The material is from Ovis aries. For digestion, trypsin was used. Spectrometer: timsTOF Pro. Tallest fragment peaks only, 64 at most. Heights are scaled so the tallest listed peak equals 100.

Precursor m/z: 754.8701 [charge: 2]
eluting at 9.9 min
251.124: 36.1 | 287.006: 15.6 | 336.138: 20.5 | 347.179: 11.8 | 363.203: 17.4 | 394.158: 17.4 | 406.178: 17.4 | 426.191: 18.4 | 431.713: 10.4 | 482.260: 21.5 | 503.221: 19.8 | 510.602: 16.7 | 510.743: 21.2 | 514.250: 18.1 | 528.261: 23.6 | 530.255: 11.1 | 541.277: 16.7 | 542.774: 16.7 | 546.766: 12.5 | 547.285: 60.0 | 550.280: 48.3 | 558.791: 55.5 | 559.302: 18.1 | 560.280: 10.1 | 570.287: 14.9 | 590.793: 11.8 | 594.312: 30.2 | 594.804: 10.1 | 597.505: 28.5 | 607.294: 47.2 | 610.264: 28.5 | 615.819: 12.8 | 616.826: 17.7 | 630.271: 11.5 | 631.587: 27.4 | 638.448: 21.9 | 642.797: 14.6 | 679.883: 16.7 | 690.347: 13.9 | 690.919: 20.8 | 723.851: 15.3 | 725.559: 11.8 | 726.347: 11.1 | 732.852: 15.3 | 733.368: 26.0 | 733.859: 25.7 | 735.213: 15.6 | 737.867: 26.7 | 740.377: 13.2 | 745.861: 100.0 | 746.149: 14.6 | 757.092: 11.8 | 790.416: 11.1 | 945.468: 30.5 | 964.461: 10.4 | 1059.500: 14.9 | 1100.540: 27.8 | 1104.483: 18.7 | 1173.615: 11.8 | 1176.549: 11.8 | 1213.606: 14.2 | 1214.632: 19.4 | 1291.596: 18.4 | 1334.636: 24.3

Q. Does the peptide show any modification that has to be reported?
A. Negative.

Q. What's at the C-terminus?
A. Arginine (R).

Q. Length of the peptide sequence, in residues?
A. It contains 15 residues.

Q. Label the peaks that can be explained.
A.
363.203,y3 +STR
547.285,y5 +PS
790.416,y7 +SR
558.791,y11 2+
1173.615,y12 +G
615.819,y13 2+ +G
336.138,b3 +MFG
1059.500,b11
530.255,b11 2+
1334.636,b14 +SST
945.468,y9-NH3
550.280,y11-NH3 2+
1213.606,y13-NH3
607.294,y13-NH3 2+
630.271,b7-H2O
251.124,a2
745.861,parent-H2O 2+

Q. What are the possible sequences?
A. MFGGPGTASRPSSTR [almost certain, 99%]

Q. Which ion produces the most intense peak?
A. The identity of the m/z 745.861 peak is parent-H2O 2+: the whole peptide after loss of water.